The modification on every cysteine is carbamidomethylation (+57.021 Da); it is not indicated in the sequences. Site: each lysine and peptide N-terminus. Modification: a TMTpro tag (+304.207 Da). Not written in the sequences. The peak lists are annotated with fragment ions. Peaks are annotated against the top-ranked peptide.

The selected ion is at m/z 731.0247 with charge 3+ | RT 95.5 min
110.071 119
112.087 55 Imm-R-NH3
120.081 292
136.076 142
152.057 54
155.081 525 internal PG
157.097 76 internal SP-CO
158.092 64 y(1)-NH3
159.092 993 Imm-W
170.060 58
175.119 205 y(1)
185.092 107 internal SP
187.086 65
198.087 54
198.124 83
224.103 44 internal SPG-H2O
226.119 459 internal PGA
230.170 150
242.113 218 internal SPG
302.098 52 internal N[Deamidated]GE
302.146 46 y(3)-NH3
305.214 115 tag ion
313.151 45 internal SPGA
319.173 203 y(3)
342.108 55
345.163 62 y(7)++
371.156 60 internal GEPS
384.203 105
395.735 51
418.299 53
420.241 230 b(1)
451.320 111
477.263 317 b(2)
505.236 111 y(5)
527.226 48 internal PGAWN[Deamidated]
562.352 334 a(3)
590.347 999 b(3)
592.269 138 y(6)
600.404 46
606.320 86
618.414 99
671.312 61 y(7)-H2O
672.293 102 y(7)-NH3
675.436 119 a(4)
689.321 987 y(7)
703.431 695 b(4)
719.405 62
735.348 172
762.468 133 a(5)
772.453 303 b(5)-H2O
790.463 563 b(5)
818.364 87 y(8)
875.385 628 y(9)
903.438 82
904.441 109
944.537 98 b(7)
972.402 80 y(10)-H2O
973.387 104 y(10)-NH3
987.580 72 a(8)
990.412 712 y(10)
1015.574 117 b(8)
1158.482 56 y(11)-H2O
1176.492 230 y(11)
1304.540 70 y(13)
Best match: DGLLSPGAWN[Deamidated]GEPSGEGSR
Probability correct: 0.99
Monoisotopic mass: 2190.0514 Da | Precursor mass error: +0.4 ppm | Matched intensity: 84% | Bonds covered: 16 of 18 | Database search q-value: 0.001 | Species: Homo sapiens | Order not shown by the fragments: G15-E16, G17-S18

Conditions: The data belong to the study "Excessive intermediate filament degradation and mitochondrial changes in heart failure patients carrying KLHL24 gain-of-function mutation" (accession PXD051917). The specimen is from Homo sapiens. Cleavage enzyme: trypsin. Fragment spectra were generated by HCD and measured on Orbitrap Exploris 480.